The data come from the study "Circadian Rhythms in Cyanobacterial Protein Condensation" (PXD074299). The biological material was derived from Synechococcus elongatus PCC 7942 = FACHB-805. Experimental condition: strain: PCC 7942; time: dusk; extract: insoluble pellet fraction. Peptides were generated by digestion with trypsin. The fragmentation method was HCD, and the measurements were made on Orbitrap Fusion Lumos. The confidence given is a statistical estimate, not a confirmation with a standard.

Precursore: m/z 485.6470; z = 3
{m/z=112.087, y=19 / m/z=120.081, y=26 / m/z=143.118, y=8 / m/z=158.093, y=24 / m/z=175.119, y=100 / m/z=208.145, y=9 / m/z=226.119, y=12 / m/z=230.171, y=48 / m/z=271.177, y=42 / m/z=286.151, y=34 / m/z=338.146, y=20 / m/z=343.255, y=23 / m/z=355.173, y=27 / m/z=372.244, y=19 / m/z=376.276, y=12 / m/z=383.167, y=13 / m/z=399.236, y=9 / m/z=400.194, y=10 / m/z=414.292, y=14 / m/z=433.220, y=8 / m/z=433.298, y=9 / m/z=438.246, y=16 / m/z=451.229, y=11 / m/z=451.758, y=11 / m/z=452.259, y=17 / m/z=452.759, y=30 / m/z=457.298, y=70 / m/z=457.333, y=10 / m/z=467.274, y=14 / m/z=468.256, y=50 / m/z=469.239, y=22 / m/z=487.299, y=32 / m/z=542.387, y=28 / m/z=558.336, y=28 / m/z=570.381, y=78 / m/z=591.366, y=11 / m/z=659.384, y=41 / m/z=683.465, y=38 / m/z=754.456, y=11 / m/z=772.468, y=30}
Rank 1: [TMT6plex]-INLLLTAAQLR
Estimated confidence: confident, 99%
Mass error: +0.6 ppm; Taxon: Synechococcus elongatus; Measured neutral mass: 1453.919 Da
Ion assignments:
175.12  y1
570.38  b3
457.30  b2
230.17  tag ion
271.18  y2-17
659.38  y6
683.47  b4
487.30  y4
772.47  y7
542.39  a3
558.34  y5
158.09  y1-17
343.26  b1
112.09  R-17 immonium
754.46  y7-18
399.24  y3-17